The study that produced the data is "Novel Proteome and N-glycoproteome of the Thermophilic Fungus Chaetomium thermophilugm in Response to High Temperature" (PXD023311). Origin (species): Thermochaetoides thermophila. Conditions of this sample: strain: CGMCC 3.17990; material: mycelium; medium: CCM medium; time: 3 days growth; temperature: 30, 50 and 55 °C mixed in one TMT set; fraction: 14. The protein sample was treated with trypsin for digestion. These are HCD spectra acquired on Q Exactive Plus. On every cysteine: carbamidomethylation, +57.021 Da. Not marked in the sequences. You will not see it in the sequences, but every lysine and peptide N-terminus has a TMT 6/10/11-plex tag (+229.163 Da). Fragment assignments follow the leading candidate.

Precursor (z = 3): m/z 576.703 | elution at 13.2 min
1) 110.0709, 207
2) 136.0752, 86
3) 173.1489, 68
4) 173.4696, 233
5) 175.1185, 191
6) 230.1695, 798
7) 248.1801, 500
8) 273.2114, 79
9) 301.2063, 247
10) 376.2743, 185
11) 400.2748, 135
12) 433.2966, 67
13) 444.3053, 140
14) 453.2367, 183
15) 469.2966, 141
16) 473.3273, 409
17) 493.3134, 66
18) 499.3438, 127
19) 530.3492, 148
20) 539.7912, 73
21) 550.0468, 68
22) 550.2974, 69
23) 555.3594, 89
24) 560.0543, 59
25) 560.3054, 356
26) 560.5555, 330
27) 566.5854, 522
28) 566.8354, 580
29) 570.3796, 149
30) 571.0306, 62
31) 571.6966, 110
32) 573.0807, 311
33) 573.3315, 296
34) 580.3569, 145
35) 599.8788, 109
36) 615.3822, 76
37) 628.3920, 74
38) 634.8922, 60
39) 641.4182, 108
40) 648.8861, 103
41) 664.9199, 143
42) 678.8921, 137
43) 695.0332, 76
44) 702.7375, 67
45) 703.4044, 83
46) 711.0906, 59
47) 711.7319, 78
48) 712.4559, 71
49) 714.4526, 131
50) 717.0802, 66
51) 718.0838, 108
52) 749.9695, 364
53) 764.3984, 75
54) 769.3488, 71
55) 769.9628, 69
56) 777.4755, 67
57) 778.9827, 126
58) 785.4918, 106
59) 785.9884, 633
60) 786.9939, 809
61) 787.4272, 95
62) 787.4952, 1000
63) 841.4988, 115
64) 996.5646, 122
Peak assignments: no assignments
Leading candidate: none found